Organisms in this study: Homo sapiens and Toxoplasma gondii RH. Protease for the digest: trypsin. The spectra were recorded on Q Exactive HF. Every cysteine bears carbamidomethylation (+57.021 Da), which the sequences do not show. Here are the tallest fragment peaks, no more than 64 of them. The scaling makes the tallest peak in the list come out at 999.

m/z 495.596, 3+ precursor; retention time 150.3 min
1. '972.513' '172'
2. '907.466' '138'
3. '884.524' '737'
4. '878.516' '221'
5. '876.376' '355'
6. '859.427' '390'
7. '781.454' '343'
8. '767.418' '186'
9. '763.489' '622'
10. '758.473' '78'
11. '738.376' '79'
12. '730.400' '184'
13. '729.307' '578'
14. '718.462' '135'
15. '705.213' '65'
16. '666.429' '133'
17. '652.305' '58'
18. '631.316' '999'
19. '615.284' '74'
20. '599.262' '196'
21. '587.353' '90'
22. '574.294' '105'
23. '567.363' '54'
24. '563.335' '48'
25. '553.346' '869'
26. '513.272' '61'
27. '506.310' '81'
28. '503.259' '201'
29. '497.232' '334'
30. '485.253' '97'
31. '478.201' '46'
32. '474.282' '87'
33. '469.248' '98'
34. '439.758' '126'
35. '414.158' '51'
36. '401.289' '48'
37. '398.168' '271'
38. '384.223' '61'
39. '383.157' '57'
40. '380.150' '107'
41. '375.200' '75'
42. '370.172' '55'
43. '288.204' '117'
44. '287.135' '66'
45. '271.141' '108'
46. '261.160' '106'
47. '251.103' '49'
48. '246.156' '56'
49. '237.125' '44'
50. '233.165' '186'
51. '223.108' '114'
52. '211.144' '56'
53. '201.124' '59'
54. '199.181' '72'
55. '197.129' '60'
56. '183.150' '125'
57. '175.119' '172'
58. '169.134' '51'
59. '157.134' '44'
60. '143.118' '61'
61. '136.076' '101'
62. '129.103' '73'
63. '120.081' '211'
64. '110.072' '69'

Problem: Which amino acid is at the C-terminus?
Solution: Arginine, i.e. R.

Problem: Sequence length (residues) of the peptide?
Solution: Residues: 14.

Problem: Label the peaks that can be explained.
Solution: 143.118 -> a2; 175.119 -> y1; 246.156 -> y2; 375.200 -> y3; 383.157 -> b4-17; 503.259 -> y4; 513.272 -> b5; 574.294 -> y5; 631.316 -> y6; 859.427 -> y8; 972.513 -> y9

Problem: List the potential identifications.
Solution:
1) GLDNILEVGAQEAR, probability 99%

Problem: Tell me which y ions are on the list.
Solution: y1, y2, y3, y4, y5, y6, y8 and y9.

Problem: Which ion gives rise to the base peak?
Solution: At m/z 631.316: y6, corresponding to the last 6 residues (GAQEAR), charge 1+.

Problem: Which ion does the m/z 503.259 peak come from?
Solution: Ion: y4. m/z: 503.259. Corresponds to the last 4 residues (QEAR), charge 1+.